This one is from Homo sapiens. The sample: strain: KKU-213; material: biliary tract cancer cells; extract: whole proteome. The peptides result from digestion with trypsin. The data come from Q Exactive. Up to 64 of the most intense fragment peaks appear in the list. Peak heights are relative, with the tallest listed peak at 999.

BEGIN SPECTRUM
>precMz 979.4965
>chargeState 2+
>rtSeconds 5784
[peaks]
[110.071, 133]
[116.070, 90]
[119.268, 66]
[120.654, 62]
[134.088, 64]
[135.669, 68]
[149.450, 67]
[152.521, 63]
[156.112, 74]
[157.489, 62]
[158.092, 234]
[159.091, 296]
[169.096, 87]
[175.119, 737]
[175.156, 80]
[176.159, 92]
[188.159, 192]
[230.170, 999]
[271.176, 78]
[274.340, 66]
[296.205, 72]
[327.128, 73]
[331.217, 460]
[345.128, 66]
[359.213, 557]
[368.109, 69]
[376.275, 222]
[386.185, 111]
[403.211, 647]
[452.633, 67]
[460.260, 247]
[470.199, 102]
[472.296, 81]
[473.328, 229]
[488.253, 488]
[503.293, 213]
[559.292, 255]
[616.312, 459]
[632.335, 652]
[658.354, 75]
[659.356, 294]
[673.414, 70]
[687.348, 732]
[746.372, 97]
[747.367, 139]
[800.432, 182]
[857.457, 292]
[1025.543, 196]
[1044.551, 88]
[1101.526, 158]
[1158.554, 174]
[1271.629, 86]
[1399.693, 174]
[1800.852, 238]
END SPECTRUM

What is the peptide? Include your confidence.
  [TMT6plex]-EEAGALGPAWDESQLR (99%)

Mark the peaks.
- y1, 175.119
- y4, 503.293
- y5, 632.335
- y6, 747.367
- y9, 1101.526
- y10, 1158.554
- y11, 1271.629
- y13, 1399.693
- b1, 359.213
- b2, 488.253
- b3, 559.292
- b4, 616.312
- b5, 687.348
- b6, 800.432
- b7, 857.457
- b9, 1025.543
- y1-NH3, 158.092
- y2-NH3, 271.176
- a1, 331.217
- a2, 460.260
- a5, 659.356
- PA internal, 169.096
- PAWD internal, 470.199
- Imm-W, 159.091
- tag ion, 230.170

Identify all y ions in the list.
y1, y4, y5, y6, y9, y10, y11 and y13.

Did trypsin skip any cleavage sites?
None present.

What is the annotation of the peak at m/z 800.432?
m/z 800.432: b6, the first 6 residues (EEAGAL), charge 1+.